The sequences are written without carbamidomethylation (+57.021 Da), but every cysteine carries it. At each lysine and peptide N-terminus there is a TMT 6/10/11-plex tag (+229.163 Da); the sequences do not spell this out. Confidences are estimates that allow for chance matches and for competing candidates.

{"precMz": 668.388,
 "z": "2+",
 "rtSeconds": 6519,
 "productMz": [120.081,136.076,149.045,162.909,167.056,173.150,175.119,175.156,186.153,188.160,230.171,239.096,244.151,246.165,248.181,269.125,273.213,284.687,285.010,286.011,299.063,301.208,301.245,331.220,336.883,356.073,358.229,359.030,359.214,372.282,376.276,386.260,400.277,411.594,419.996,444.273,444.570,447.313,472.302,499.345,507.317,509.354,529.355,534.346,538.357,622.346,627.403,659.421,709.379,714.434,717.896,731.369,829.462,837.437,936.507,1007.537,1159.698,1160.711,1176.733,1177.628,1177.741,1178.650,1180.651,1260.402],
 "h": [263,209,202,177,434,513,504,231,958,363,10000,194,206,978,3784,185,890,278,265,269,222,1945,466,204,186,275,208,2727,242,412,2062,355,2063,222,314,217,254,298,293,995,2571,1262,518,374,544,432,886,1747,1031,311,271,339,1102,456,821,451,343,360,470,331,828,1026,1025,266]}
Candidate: AVVQSDMK
Estimated probability: 0.99
Not ruled out: n/a
Mods: only the fixed ones | Matched intensity: 49% | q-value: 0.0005 | From protein: Heat shock cognate 71 kDa protein (HSPA8, P11142) | Position in protein: 81-88 | Measured neutral mass: 1334.761 Da | Peptide ends: one end was not made by the enzyme | Order taken from the database: none
Peaks accounted for:
y1	376.276
y2	507.317
y3	622.346
y4	709.379
y5	837.437
y6	936.507
b1	301.208
b2	400.277
b3	499.345
b4	627.403
b5	714.434
b6	829.462
a1	273.213
a2	372.282
tag ion	230.171

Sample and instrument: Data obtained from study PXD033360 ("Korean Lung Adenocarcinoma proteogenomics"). Organism: Homo sapiens. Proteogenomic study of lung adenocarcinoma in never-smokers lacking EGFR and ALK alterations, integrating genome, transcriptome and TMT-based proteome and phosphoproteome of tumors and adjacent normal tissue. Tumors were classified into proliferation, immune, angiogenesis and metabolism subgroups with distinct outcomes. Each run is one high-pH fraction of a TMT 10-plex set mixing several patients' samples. Recorded for this sample: material: lung tissue; clinical group: never-smoker lung adenocarcinoma without EGFR or ALK alteration; extract: tryptic peptides, high-pH reversed-phase fraction, global proteome; fraction: 21. Peptides were produced with trypsin as the protease. Fragmentation: HCD; instrument: Q Exactive.